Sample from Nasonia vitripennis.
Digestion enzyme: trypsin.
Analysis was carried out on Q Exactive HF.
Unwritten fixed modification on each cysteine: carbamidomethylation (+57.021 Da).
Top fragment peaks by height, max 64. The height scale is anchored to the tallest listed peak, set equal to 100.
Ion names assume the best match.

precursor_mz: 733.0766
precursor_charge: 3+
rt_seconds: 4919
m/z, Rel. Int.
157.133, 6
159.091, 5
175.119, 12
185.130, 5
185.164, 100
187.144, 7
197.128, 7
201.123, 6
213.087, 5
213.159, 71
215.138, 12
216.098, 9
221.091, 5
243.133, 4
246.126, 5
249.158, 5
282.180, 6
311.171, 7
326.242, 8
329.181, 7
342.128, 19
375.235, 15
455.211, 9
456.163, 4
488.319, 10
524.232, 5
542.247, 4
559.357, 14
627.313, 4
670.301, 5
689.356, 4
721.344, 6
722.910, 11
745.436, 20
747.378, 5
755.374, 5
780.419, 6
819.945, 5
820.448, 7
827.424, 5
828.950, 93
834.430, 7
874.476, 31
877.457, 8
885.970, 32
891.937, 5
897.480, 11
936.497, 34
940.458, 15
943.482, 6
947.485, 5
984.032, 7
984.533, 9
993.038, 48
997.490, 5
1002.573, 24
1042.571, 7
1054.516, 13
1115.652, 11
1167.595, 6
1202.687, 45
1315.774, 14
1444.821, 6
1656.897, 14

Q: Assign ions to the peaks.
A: y1 at 175.12; y3 at 375.24; y4 at 488.32; y5 at 559.36; y6 at 745.44; y7 at 874.48; y8 at 1002.57; y9 at 1115.65; y10 at 1202.69; y11 at 1315.77; y12 at 1444.82; y12²⁺ at 722.91; y13²⁺ at 780.42; y14 at 1656.90; y14²⁺ at 828.95; y15²⁺ at 885.97; y16²⁺ at 936.50; y17²⁺ at 993.04; y18²⁺ at 1042.57; b2 at 213.16; b3 at 326.24; b14²⁺ at 819.95; y15-NH3²⁺ at 877.46; y17-H2O²⁺ at 984.03; y17-NH3²⁺ at 984.53; a2 at 185.16; internal AI-CO at 157.13; internal AI at 185.13; internal LT-CO at 187.14; internal LT-H2O at 197.13; internal IS at 201.12; internal PD at 213.09; internal LT at 215.14; internal TN at 216.10; internal EI at 243.13; internal LTN-H2O at 311.17; internal LTN at 329.18; internal PDE at 342.13; internal PDEI at 455.21; internal PDEIS at 542.25; immonium W at 159.09; b14²⁺+i at 820.45

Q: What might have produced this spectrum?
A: IVLTNPDEISLKEWAISLR
Confidence in the match: confident, 99%

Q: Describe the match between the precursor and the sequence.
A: Compared with the calculated m/z (733.0791), the error amounts to -3.4 ppm.

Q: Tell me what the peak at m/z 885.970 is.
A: The peak at m/z 885.970 comes from y15²⁺, that is, the last 15 residues (NPDEISLKEWAISLR), charge 2+.